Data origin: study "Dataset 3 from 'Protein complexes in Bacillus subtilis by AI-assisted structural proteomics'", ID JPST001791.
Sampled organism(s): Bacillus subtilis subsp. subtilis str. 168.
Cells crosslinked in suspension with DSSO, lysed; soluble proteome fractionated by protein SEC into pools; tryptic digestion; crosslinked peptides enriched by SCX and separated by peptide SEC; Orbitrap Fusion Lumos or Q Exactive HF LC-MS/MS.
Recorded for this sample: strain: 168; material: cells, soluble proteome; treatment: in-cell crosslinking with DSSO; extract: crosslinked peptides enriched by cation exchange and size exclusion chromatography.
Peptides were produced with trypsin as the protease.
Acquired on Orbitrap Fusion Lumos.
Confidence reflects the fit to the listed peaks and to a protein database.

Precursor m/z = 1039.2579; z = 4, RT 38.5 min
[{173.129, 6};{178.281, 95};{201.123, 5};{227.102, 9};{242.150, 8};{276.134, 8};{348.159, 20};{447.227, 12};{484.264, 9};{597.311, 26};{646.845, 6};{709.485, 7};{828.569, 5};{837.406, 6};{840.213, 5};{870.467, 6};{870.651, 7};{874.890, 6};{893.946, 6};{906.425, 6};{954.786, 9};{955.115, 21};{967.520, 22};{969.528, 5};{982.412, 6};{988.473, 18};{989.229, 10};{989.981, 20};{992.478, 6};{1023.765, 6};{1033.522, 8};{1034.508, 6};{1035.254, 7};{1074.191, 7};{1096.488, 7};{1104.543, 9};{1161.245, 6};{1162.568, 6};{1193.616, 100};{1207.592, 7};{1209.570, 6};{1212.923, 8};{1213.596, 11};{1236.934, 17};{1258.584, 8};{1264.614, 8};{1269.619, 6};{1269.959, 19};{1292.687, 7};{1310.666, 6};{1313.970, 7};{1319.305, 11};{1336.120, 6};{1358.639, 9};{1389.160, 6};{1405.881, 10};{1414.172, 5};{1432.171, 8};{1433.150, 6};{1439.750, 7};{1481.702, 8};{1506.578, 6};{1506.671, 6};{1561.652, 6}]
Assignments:
870.47: y8
967.52: y9 +P
484.26: y9^2
1193.62: y11 +PE
597.31: y11^2
1292.69: y12 +V
646.85: y12^2
1439.75: y13 +F
1212.92: y31^3
1269.62: y33^3 +VA
989.23: y34^4 +M[Oxidation]
201.12: b2 +SL
348.16: b3 +M[Oxidation]
447.23: b4 +V
988.47: b9
837.41: b15^2
893.95: b16^2 +L
173.13: a2
1269.96: y33^3 13C
Suggested sequence: SLM[Oxidation]VAQNDIEIDKEALQQYM[Oxidation]SFQFVPEPSTLDAHVK (probable)
Matched intensity: 40%; Source protein: Asparagine synthetase [glutamine-hydrolyzing] 1 (asnB, P54420)